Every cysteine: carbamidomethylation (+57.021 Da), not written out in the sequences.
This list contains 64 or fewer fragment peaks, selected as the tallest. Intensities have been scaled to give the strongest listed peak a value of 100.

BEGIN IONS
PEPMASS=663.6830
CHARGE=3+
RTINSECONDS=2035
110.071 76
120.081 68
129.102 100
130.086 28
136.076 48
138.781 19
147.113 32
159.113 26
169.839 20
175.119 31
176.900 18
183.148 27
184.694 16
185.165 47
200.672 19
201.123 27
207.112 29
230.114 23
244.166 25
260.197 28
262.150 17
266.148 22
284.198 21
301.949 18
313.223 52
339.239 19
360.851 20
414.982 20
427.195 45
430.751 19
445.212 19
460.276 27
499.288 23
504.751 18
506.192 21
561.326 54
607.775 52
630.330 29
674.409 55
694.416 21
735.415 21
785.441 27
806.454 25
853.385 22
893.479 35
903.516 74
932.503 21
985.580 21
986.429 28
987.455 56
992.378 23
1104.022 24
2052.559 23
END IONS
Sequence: KAIGEMDNQVTQLTAELK
Match probability: 99%
Mods: none; Matched intensity: 35%; Bonds covered: 10 of 17; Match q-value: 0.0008; Observed mass: 1988.027 Da; Order not shown by the fragments: K1-I3, G4-E5, D7-Q9, T11-Q12, A15-E16
Identified fragments:
147.113 → y1
260.197 → y2
460.276 → y4
561.326 → y5
674.409 → y6
903.516 → y8
313.223 → b3
499.288 → b5
630.330 → b6
987.455 → b9
129.102 → y1-H2O
130.086 → y1-NH3
785.441 → y7-NH3

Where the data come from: Enzymatic digestion was performed using trypsin. Instrument used: Q Exactive.